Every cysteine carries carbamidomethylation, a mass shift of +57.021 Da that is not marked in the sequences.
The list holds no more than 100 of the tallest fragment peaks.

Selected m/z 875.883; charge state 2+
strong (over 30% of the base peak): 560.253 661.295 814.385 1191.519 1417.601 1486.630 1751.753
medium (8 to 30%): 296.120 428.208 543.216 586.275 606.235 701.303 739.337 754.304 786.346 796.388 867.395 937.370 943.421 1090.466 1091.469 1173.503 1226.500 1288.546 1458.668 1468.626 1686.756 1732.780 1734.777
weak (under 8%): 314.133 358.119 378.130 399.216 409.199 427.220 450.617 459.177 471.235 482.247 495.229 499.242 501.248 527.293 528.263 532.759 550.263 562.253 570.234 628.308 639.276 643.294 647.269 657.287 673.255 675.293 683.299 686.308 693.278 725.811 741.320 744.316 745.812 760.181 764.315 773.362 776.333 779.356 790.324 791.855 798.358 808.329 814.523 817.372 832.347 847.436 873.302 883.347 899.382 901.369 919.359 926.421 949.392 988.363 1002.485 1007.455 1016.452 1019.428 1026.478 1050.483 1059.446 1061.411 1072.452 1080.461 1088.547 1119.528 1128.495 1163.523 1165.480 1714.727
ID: LEGQASDIEM[Oxidation]TPESLD, probability 0.99
Modifications: oxidation on M10
Chemical formula: C71H115N17O32S
Calculated monoisotopic mass: 1749.7615 Da
Share of listed intensity explained: 50%
Bonds covered: 10 of 15
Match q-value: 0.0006
Protein: histidine kinase (B7Z12_02145, A0A258DDW0)
Residues: 103-118
Species: Caulobacter vibrioides
Order not fixed by the main ion series: L1-Q4, S14-D16
Peak annotations: 296.120 is PES-H2O internal | 314.133 is PES internal | 378.130 is EM[Oxidation]T internal | 428.208 is b4 | 499.242 is b5 | 560.253 is y5 | 586.275 is b6 | 643.294 is y6-H2O | 661.295 is y6 | 683.299 is b7-H2O | 701.303 is b7 | 790.324 is y7-H2O | 796.388 is b8-H2O | 808.329 is y7 | 814.385 is b8 | 919.359 is y8-H2O | 937.370 is y8 | 943.421 is b9 | 1072.452 is b10-H2O | 1090.466 is b10 | 1165.480 is y10 | 1173.503 is b11-H2O | 1191.519 is b11 | 1288.546 is b12 | 1417.601 is b13 | 1486.630 is b14-H2O

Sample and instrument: Protein cleavage by trypsin. Acquisition was done on timsTOF Pro.